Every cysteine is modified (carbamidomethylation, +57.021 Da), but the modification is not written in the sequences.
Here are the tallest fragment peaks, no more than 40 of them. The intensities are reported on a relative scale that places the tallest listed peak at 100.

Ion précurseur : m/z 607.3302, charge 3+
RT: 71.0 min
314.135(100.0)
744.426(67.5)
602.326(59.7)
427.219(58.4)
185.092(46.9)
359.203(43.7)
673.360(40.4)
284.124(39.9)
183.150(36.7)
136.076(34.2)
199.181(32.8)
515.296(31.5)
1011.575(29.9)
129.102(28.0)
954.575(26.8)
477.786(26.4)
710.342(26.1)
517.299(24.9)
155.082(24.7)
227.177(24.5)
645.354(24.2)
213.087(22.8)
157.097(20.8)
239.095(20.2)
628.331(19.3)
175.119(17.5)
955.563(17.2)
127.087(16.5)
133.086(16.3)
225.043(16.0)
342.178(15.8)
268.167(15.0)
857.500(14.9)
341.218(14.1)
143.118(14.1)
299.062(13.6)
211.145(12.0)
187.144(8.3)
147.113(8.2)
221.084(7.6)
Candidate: [Delta:H(2)C(2)]-SAELPDAVGPIVQLQEK, probability 0.90
Mods: an acetaldehyde adduct on the N-terminus | Calculated mass: 1818.9727 Da | Precursor error: -2.2 ppm | Share of listed intensity explained: 61% | Bond coverage: 11 of 16 | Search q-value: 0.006 | Protein: KH domain-containing RNA-binding protein QKI (QKI, Q96PU8) | Location: 69-85 | Order taken from the database: S1-A2, P5-A7, L14-E16
Assignments: y1 147.113 | y4 517.299 | y5 645.354 | y6 744.426 | y7 857.500 | y8(2+) 477.786 | y9 1011.575 | b2 185.092 | b3 314.135 | b4 427.219 | b7 710.342 | y1-H2O 129.102 | y5-NH3 628.331 | a2 157.097 | int. GP-CO 127.087 | int. GP 155.082 | int. LP-CO 183.150 | int. LP 211.145 | int. PD 213.087 | int. GPI 268.167 | int. PDA 284.124 | int. IVQ 341.218

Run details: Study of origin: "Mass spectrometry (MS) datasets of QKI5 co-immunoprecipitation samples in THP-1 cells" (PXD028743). Organism: Homo sapiens. Conditions of this sample: strain: THP-1; material: nuclear lysate; treatment: anti-QKI5 immunoprecipitation. Protein cleavage by trypsin. Note that the data were acquired on Q Exactive with HCD fragmentation.